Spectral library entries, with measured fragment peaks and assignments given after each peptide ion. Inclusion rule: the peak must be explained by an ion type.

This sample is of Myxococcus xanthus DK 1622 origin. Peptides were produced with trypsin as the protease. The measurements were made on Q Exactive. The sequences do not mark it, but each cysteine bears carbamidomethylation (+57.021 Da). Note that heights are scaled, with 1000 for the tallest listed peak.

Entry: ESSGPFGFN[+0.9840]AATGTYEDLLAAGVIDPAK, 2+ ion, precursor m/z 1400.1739
mz 217.133 intens 140 = PF-CO internal
mz 218.151 intens 68 = y2+
mz 245.129 intens 64 = PF internal
mz 302.150 intens 107 = GPF internal
mz 315.203 intens 1000 = y3+
mz 343.125 intens 88 = b4-H2O+
mz 430.230 intens 324 = y4+
mz 440.178 intens 76 = b5-H2O+
mz 449.218 intens 51 = PFGF internal
mz 543.314 intens 237 = y5+
mz 564.245 intens 103 = PFGFN[+0.9840] internal
mz 587.246 intens 261 = b6-H2O+
mz 605.257 intens 62 = b6+
mz 635.284 intens 91 = PFGFN[+0.9840]A internal
mz 642.382 intens 94 = y6+
mz 644.268 intens 298 = b7-H2O+
mz 662.281 intens 111 = b7+
mz 699.404 intens 483 = y7+
mz 770.440 intens 450 = y8+
mz 781.351 intens 67 = a8+
mz 791.334 intens 208 = b8-H2O+
mz 809.343 intens 150 = b8+
mz 841.478 intens 457 = y9+
mz 906.356 intens 52 = b9-H2O+
mz 924.368 intens 80 = b9+
mz 954.563 intens 178 = y10+
mz 977.400 intens 104 = b10-H2O+
mz 995.411 intens 80 = b10+
mz 1066.447 intens 56 = b11+
mz 1067.648 intens 191 = y11+
mz 1182.674 intens 142 = y12+
mz 1220.114 intens 99 = y24++
mz 1248.628 intens 66 = y25++
mz 1311.716 intens 132 = y13+
mz 1474.778 intens 175 = y14+
mz 1575.826 intens 91 = y15+
mz 1632.850 intens 379 = y16+
mz 1733.899 intens 362 = y17+
mz 1804.933 intens 460 = y18+
mz 1875.973 intens 202 = y19+
mz 1972.999 intens 51 = y20-H2O+
mz 1991.008 intens 462 = y20+
mz 2138.077 intens 84 = y21+
mz 2195.091 intens 139 = y22+
Reliability: 99%

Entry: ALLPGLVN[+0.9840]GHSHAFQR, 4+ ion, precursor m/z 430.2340
mz 120.081 intens 222 = imm(F)
mz 127.087 intens 150 = PG-CO internal
mz 143.118 intens 243 = GL-CO internal
mz 155.082 intens 550 = PG internal
mz 157.134 intens 1000 = a2+
mz 171.113 intens 127 = GL internal
mz 175.119 intens 654 = y1+
mz 185.129 intens 829 = b2+
mz 195.088 intens 91 = GH internal
mz 225.098 intens 106 = HS internal
mz 268.166 intens 348 = LPG internal
mz 298.214 intens 77 = b3+
mz 303.177 intens 79 = y2+
mz 310.114 intens 77 = N[+0.9840]GH internal
mz 329.674 intens 83 = y5++
mz 355.931 intens 87 = y13++++
mz 356.183 intens 87 = y13++++ 13C
mz 441.720 intens 120 = y7++
mz 450.246 intens 150 = y3+
mz 470.231 intens 318 = y8++
mz 474.241 intens 294 = y13+++
mz 518.738 intens 179 = y9-H2O++
mz 521.283 intens 306 = y4+
mz 527.745 intens 689 = y9++
mz 568.272 intens 113 = y10-H2O++
mz 577.279 intens 399 = y10++
mz 633.820 intens 81 = y11++
mz 653.325 intens 83 = y12-H2O++
mz 658.341 intens 291 = y5+
mz 662.331 intens 314 = y12++
mz 745.373 intens 354 = y6+
mz 1054.483 intens 168 = y9+
Reliability: 99%

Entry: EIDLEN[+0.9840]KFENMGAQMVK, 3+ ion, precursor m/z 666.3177
mz 147.113 intens 199 = y1+
mz 201.123 intens 504 = ID-CO internal
mz 215.139 intens 1000 = a2+
mz 225.123 intens 265 = b2-H2O+
mz 229.118 intens 236 = ID internal
mz 243.134 intens 136 = b2+
mz 244.129 intens 245 = N[+0.9840]K internal
mz 246.181 intens 141 = y2+
mz 257.126 intens 59 = GAQ internal
mz 340.151 intens 283 = b3-H2O+
mz 355.161 intens 98 = EN[+0.9840]K-H2O internal
mz 358.161 intens 116 = b3+
mz 373.173 intens 56 = EN[+0.9840]K internal
mz 377.222 intens 127 = y3+
mz 505.282 intens 63 = y4+
mz 520.239 intens 60 = EN[+0.9840]KF internal
mz 576.320 intens 63 = y5+
mz 633.339 intens 376 = y6+
mz 641.819 intens 143 = y11++
mz 690.823 intens 64 = y12-NH3++
mz 699.333 intens 176 = y12++
mz 754.847 intens 150 = y13-H2O++
mz 763.852 intens 112 = y13++
mz 764.372 intens 176 = y7+
mz 820.401 intens 55 = y14++
mz 877.910 intens 124 = y15++
mz 878.417 intens 287 = y8+
mz 990.440 intens 105 = y9-NH3+
mz 1007.464 intens 182 = y9+
mz 1154.533 intens 323 = y10+
mz 1397.654 intens 59 = y12+
Reliability: 99%

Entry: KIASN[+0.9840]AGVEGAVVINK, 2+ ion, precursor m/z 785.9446
mz 129.103 intens 1000 = y1-H2O+
mz 130.086 intens 110 = y1-NH3+
mz 147.113 intens 200 = y1+
mz 242.187 intens 43 = b2+
mz 244.130 intens 139 = y2-NH3+
mz 258.109 intens 193 = EGA internal
mz 261.156 intens 417 = y2+
mz 313.226 intens 48 = b3+
mz 374.241 intens 230 = y3+
mz 473.311 intens 164 = y4+
mz 484.278 intens 107 = y10-H2O++
mz 515.287 intens 160 = b5+
mz 700.437 intens 36 = y7+
mz 742.413 intens 41 = b8+
mz 829.480 intens 105 = y8+
mz 985.572 intens 143 = y10+
mz 999.522 intens 63 = b11+
mz 1056.608 intens 145 = y11+
mz 1098.568 intens 215 = b12+
mz 1171.631 intens 93 = y12+
mz 1197.661 intens 154 = b13+
mz 1258.669 intens 104 = y13+
mz 1310.744 intens 56 = b14+
mz 1311.704 intens 58 = y14-H2O+
Reliability: 99%